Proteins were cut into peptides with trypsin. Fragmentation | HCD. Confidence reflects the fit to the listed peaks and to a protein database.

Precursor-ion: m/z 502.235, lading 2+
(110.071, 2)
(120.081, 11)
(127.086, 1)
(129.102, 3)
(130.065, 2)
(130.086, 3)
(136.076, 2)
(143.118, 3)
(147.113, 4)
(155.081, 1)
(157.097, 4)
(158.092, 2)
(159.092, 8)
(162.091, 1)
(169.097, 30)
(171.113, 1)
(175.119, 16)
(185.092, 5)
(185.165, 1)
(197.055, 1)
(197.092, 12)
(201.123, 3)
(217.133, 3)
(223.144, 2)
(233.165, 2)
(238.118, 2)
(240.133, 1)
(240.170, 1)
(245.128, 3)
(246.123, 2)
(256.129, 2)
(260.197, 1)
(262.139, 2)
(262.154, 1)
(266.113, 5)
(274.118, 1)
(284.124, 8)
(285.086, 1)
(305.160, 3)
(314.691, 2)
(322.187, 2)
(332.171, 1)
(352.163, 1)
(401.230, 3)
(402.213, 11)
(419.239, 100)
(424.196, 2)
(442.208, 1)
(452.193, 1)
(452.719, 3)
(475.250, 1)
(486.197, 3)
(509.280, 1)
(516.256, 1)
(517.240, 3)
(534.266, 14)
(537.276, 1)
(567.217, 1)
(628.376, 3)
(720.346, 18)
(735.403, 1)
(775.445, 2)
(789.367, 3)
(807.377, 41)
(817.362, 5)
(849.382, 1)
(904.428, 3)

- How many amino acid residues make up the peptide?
  Length: 8 residues.

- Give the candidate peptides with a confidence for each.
  [Acetyl]-GPSWDPFR
Confidence: 0.99

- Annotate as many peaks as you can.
  Imm-F: 120.081
internal PS-CO: 157.097
y1-NH3: 158.092
Imm-W: 159.092
a2: 169.097
y1: 175.119
internal PS: 185.092
b2: 197.092
internal PF-CO: 217.133
internal PF: 245.128
internal SW-CO: 246.123
a3: 256.129
b3-H2O: 266.113
internal SW: 274.118
b3: 284.124
y2-NH3: 305.160
y2: 322.187
y5-NH3²⁺: 352.163
y3-H2O: 401.230
y3-NH3: 402.213
y3: 419.239
b4-H2O: 452.193
y7²⁺: 452.719
internal PSWD: 486.197
y4-H2O: 516.256
y4-NH3: 517.240
y4: 534.266
b5-H2O: 567.217
y5: 720.346
y6-H2O: 789.367
y6: 807.377
y7: 904.428